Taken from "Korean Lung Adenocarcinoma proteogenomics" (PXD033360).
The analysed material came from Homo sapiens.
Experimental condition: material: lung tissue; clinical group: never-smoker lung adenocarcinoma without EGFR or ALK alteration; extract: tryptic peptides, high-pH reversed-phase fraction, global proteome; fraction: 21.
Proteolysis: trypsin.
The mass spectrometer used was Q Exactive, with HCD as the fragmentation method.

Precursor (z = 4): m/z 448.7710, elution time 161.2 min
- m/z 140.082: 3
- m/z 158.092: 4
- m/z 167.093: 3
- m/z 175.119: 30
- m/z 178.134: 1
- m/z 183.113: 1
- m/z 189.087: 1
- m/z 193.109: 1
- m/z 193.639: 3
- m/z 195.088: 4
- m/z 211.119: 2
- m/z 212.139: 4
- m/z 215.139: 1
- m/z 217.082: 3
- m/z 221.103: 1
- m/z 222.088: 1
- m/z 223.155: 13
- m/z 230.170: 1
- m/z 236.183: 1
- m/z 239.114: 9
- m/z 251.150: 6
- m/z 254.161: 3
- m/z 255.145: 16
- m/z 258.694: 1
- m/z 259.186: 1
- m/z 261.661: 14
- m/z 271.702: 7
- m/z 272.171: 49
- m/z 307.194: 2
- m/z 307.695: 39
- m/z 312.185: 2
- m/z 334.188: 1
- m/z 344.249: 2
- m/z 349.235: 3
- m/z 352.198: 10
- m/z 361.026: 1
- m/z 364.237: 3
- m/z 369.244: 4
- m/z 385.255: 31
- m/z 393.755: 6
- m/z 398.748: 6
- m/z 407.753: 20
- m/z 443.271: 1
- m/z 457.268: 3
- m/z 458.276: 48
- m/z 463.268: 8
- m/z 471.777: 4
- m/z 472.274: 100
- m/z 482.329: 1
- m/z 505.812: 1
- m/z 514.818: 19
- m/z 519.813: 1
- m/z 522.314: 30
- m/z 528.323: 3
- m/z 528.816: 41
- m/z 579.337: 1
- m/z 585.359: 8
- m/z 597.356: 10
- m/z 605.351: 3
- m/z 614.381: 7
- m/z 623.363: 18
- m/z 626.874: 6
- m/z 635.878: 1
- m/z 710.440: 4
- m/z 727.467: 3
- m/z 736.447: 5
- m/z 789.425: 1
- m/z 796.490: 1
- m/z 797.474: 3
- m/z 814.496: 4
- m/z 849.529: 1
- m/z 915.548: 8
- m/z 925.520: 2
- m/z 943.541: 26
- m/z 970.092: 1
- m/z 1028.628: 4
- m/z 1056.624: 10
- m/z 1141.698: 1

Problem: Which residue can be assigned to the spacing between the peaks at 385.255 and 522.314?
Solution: The interval measures 137.059 and matches histidine (H), residue mass 137.059.

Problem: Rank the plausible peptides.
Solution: [TMT6plex]-RLDLSELLTHIPR
ID confidence: 0.99
Close rivals: none

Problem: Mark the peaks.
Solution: y1 = 175.119, y2 = 272.171, y3 = 385.255, y4 = 522.314, y4^2 = 261.661, y5 = 623.363, y5^2 = 312.185, y6 = 736.447, y7 = 849.529, b1^2 = 193.639, b3 = 614.381, b3^2 = 307.695, b4 = 727.467, b4^2 = 364.237, b5 = 814.496, b5^2 = 407.753, b6 = 943.541, b6^2 = 472.274, b7 = 1056.624, b7^2 = 528.816, b8^2 = 585.359, b9^2 = 635.878, y1-NH3 = 158.092, y2-H2O = 254.161, y2-NH3 = 255.145, y5-H2O = 605.351, b2-NH3 = 482.329, b3-NH3 = 597.356, b4-NH3 = 710.440, b5-H2O = 796.490, b5-NH3 = 797.474, b5-H2O^2 = 398.748, b6-H2O^2 = 463.268, b7-H2O^2 = 519.813, b9-H2O^2 = 626.874, a6 = 915.548, a7 = 1028.628, int SE-CO = 189.087, int TH-CO = 211.119, int LT = 215.139, int SE = 217.082, int TH-H2O = 221.103, int HI-CO = 223.155, int TH = 239.114, int HI = 251.150, int LTH-H2O = 334.188, int LTH = 352.198, int ELLT = 457.268, cleaved tag = 230.170

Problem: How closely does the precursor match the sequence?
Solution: The error is -1.1 ppm, given a calculated m/z of 448.7715.

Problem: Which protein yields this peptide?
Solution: Headcase protein homolog (HECA, Q9UBI9), residues 346 to 358.

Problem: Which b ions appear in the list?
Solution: b1, b3, b4, b5, b6, b7, b8 and b9.

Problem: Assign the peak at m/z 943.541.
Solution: Ion: b6. m/z: 943.541. Corresponds to the first 6 residues (RLDLSE), charge 1+.